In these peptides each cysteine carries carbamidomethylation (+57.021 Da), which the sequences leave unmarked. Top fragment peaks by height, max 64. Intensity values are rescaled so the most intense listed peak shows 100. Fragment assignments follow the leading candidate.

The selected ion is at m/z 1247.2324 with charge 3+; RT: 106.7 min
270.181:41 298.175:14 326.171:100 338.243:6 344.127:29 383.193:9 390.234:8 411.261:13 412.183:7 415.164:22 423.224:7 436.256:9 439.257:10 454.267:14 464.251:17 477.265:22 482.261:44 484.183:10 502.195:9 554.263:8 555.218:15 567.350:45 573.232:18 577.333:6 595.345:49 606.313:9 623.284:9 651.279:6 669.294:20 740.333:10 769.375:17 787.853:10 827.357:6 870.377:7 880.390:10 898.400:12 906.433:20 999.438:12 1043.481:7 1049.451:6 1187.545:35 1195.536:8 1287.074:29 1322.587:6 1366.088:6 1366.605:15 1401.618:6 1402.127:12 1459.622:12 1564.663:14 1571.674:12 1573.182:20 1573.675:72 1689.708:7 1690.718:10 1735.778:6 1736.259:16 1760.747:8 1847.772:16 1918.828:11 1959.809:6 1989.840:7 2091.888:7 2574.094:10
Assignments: {"390.234": "y_4", "477.265": "y_5 +S", "606.313": "y_6 +E", "769.375": "y_7 +Y", "906.433": "y_8 +H", "1043.481": "y_9 +H", "1187.545": "y_11 +GS", "787.853": "y_16^2", "1689.708": "y_17 +D", "1760.747": "y_18 +A", "1847.772": "y_19 +S", "1918.828": "y_20 +A", "1989.840": "y_21 +A", "1287.074": "y_27^2", "1322.587": "y_28^2 +A", "1366.088": "y_29^2 +S", "1401.618": "y_30^2 +A", "1573.182": "y_33^2 +PMD", "1735.778": "y_36^2 +PDL", "270.181": "b_3 +GVL", "482.261": "b_5 +PD", "595.345": "b_6 +L", "1564.663": "y_33-NH3^2", "464.251": "b_5-H2O", "577.333": "b_6-H2O", "454.267": "a_5", "567.350": "a_6", "326.171": "internal LPD", "344.127": "internal PMD", "412.183": "internal PAEN", "415.164": "internal PMDA", "423.224": "internal PDLP", "439.257": "internal LPDL", "502.195": "internal PMDAS", "554.263": "internal PDLPM", "573.232": "internal PMDASA", "669.294": "internal PDLPMD", "1402.127": "y_30^2 iso1", "1573.675": "y_33^2 iso1", "1690.718": "y_17 iso1"}
Peptide call: GVLPDLPMDASAPAENATAASADGGGTDGSHHYESKGSV (very strong)
Modified residues: none | Formula: C155H239N45O61S | Share of listed intensity explained: 77% | Protein: Uncharacterized protein (LtaPh_2624200, A0A640KK23) | Protein's organism: Leishmania tarentolae

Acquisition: Species listed for the study: Leishmania tarentolae and Trypanosoma cruzi cruzi. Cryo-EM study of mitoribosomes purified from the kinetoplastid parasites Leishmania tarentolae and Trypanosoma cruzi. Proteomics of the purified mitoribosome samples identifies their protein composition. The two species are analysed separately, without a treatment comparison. Peptides were generated by digestion with trypsin. Instrument = Q Exactive; fragmentation = HCD.